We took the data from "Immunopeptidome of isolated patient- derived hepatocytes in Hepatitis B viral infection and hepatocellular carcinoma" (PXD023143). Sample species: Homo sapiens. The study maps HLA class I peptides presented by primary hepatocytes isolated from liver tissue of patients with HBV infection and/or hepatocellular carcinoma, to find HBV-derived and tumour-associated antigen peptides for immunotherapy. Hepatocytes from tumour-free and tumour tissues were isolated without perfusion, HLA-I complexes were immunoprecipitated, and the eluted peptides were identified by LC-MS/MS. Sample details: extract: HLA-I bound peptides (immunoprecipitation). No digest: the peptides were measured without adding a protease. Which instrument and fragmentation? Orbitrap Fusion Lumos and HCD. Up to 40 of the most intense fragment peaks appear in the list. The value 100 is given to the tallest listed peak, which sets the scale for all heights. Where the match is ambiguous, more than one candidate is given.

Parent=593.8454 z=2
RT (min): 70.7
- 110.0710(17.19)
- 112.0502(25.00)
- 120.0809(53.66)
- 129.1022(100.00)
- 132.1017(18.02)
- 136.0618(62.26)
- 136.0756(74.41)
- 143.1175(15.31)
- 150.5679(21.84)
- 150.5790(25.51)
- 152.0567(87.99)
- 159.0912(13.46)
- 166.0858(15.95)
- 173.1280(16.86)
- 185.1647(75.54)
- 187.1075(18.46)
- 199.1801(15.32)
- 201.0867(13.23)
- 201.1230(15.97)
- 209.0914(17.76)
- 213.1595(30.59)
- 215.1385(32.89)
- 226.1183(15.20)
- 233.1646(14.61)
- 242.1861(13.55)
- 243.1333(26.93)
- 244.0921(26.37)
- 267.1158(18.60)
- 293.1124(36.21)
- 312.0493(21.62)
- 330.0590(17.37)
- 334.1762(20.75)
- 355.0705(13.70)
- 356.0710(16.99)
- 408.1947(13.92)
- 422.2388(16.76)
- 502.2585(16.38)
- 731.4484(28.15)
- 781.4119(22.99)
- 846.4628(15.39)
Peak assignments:
ion	m/z
y1	166.0858
y3	422.2388
y6	731.4484
y7	846.4628
b2	213.1595
a2	185.1647
imm. F	120.0809
Leading candidate: VLQDPVLKQF
Conf.: very high
Elemental formula: C56H91N13O15; Calculated monoisotopic mass: 1185.6758 Da; Precursor mass error: +0.4 ppm; Organism: Homo sapiens; Measured neutral mass: 1185.676 Da